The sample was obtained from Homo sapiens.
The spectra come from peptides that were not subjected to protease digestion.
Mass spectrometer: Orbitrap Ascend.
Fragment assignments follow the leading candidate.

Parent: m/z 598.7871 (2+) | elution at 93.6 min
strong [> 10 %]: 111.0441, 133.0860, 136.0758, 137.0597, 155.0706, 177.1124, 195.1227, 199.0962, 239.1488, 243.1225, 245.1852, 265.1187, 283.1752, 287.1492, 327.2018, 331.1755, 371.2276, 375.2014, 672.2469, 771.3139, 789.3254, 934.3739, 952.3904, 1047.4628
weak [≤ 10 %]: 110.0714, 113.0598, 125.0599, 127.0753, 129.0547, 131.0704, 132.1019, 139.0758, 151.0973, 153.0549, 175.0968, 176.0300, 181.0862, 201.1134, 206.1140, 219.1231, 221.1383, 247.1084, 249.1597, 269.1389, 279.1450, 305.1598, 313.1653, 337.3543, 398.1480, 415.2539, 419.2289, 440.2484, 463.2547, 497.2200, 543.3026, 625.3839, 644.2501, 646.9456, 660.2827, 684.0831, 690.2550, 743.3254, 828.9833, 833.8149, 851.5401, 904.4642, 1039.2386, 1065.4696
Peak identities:
| m/z | ion |
|---|---|
| 132.1019 | y1 +I |
| 245.1852 | y2 +L |
| 904.4642 | y7 |
| 690.2550 | b5 |
| 789.3254 | b6 +V |
| 952.3904 | b7 +Y |
| 1065.4696 | b8 +L |
| 672.2469 | b5-H2O |
| 771.3139 | b6-H2O |
| 934.3739 | b7-H2O |
| 1047.4628 | b8-H2O |
| 265.1187 | a2 |
| 398.1480 | internal MEH |
| 497.2200 | internal MEHV |
| 110.0714 | immonium H |
| 136.0758 | immonium Y |
Proposed sequence: EYMEHVYLI
Match confidence: 99%
Molecular formula: C56H81N11O16S; Theoretical neutral mass: 1195.5583 Da; Share of listed intensity explained: 34%; Backbone bonds with an ion: 5 of 8; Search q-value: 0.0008; Species: Homo sapiens; Neutral mass: 1195.560 Da; Order taken from the database: E1-Y2, M3-H5